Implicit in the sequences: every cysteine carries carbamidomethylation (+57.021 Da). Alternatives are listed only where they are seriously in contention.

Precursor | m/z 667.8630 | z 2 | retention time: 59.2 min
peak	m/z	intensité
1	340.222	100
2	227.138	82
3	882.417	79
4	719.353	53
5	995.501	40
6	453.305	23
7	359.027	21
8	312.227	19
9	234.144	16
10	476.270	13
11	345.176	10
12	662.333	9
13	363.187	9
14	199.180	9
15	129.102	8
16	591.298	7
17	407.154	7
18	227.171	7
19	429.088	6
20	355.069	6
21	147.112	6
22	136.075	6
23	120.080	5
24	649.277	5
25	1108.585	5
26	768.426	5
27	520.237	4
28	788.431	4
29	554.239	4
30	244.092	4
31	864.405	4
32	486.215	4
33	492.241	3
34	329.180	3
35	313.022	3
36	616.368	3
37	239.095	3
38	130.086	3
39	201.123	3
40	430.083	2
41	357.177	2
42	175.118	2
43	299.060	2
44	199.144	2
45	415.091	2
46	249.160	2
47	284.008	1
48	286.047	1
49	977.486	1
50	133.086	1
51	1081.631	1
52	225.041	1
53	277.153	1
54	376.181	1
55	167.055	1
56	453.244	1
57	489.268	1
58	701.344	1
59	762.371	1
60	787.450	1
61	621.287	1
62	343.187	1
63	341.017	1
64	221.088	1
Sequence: (+42.01)-ALLLYGADIESK
Probability: 0.99
Mods: acetylation on the N-terminus; Theoretical neutral mass: 1333.7129 Da; Matched intensity: 81%; Residues the ladder does not order: A1-L2
Peak assignments:
129.102: y1-H2O
130.086: y1-NH3
136.075: imm Y
147.112: y1
199.144: a2
227.138: b2
234.144: y2
244.092: int. GAD
249.160: int. LY-CO
277.153: int. LY
312.227: a3
340.222: b3
345.176: y3-H2O
357.177: int. GADI
363.187: y3
407.154: int. YGAD
453.305: b4
476.270: y4
591.298: y5
616.368: b5
662.333: y6
701.344: y7-H2O
719.353: y7
864.405: y8-H2O
882.417: y8
977.486: y9-H2O
995.501: y9
1108.585: y10

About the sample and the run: The sample analysed here came from Homo sapiens. The peptides come from proteins digested with trypsin. For these spectra the fragmentation method was HCD.